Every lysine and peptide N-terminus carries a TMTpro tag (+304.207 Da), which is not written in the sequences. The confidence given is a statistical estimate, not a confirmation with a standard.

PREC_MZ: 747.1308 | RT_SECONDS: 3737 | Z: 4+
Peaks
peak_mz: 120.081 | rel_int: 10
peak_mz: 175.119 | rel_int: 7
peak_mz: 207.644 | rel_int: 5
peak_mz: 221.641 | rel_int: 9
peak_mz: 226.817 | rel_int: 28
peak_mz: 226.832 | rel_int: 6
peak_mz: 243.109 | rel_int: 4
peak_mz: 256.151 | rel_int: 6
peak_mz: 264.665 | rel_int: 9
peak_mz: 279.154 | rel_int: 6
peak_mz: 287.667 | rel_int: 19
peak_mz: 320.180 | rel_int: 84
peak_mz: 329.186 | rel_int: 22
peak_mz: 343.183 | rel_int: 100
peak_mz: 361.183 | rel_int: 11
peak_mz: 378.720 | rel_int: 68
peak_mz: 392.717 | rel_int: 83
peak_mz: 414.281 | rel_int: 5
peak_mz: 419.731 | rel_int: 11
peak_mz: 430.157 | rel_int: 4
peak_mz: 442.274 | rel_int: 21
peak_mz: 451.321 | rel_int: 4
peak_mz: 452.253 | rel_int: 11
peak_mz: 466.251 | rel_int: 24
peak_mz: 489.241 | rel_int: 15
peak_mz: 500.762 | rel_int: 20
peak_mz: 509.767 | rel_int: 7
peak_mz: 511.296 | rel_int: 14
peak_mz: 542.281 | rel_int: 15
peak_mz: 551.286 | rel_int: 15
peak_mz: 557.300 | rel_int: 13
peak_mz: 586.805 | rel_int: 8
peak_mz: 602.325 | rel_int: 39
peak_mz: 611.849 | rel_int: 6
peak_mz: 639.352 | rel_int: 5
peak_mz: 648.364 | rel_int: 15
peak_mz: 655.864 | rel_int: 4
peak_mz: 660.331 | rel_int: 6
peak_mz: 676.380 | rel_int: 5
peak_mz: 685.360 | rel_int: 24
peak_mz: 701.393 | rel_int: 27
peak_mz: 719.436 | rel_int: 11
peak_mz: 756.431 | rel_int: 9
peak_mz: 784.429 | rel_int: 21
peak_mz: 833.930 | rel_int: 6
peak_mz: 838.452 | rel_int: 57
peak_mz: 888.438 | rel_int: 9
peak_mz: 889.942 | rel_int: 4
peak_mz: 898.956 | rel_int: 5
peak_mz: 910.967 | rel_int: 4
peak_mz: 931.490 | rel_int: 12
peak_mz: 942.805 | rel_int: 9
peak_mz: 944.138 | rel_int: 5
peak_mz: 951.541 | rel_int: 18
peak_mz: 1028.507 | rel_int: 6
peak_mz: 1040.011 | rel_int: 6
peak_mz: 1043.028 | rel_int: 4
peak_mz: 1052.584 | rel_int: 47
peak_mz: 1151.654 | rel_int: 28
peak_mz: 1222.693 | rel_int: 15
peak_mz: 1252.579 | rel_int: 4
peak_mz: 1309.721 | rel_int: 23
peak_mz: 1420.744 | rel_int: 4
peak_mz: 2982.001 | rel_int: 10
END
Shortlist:
1. HS[+27.9949]QVFSTAEDNQSAVTIHVLQGER (prob. 90%)
Modifications: formylation on S2 | Chemical formula: C121[13C]7H202N36[15N]2O44 | Bond coverage: 18 of 23 | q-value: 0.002 | Observed mass: 2984.494 Da
Fragment ions: 120.08 = immonium F, 175.12 = y1, 221.64 = b1²⁺, 243.11 = internal-NQ, 279.15 = b2²⁺, 343.18 = b3²⁺, 361.18 = y3, 392.72 = b4²⁺, 414.28 = a1, 419.73 = y7²⁺, 430.16 = internal-AEDN, 442.27 = b1, 466.25 = b5²⁺, 489.24 = y4, 500.76 = b6-H2O²⁺, 509.77 = b6²⁺, 551.29 = b7-H2O²⁺, 557.30 = b2, 586.81 = b8-H2O²⁺, 602.33 = y5, 611.85 = y11²⁺, 660.33 = b9²⁺, 685.36 = b3, 701.39 = y6, 756.43 = a4, 784.43 = b4, 833.93 = y15²⁺, 838.45 = y7, 889.94 = y16-NH3²⁺, 931.49 = b5, 951.54 = y8, 1052.58 = y9, 1151.65 = y10, 1222.69 = y11, 1309.72 = y12, 1420.74 = y13-NH3

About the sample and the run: Proteins were proteolysed with trypsin. What were the spectra measured on? Orbitrap Fusion Lumos.